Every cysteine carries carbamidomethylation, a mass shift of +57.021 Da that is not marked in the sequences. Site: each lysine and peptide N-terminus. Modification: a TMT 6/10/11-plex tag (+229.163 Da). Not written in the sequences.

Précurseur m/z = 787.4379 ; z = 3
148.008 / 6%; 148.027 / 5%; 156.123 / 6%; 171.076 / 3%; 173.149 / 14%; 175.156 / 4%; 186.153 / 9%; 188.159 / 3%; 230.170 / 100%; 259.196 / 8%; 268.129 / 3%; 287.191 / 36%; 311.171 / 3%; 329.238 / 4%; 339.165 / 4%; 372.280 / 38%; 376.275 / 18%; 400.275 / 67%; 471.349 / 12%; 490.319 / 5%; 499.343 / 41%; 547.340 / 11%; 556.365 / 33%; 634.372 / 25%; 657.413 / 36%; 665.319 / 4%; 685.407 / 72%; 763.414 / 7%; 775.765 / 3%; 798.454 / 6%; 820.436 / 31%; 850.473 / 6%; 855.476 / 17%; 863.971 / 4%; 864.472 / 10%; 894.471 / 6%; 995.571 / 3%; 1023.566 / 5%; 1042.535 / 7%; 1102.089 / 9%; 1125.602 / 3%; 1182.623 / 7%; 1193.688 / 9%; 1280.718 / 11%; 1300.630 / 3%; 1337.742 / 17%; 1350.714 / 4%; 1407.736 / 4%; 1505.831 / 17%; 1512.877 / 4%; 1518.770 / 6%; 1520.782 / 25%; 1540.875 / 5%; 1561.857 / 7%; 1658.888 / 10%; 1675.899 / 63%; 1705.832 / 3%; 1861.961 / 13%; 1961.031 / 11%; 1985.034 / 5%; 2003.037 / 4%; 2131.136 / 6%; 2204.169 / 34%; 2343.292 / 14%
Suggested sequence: unassigned
Measured neutral mass: 2359.292 Da

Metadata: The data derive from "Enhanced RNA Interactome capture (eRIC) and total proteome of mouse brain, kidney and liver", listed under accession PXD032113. The sample derives from Mus musculus. The sample: strain: C57BL/6J; genotype: wild type. Enzyme: trypsin. MS/MS acquired on Orbitrap Fusion Lumos.